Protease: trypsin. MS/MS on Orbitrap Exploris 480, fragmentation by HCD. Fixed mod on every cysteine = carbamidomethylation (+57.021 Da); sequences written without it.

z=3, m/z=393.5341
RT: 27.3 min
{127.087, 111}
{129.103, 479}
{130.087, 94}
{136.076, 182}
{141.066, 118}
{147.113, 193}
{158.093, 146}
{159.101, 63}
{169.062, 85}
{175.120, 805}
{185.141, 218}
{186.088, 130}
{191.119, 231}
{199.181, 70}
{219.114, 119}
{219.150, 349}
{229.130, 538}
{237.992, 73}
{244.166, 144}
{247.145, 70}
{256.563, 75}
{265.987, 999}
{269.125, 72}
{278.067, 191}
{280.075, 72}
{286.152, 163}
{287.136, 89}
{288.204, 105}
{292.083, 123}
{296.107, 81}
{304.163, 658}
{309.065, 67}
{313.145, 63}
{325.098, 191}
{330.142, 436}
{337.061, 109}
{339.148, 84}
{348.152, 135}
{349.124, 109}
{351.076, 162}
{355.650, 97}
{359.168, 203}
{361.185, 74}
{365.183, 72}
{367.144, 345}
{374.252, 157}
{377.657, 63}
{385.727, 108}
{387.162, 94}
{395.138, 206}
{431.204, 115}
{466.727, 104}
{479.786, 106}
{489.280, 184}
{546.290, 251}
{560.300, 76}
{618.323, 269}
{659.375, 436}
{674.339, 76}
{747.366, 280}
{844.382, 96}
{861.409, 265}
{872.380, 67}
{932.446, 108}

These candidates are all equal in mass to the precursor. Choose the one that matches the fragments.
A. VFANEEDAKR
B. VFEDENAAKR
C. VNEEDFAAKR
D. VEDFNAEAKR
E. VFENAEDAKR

A, namely VFANEEDAKR. Matched ions (b and y): 10 for A, 5 for B, 2 for C, 2 for D and 7 for E.

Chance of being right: 0.99
Peak annotations:
y1 175.12
a2 219.15
y6 747.37
y5 618.32
y7 861.41
y4 489.28
y3 374.25
y1-NH3 158.09
y7++ 431.20
y8 932.45
y8++ 466.73
y7-NH3 844.38
y6-H2O++ 365.18
b2 247.15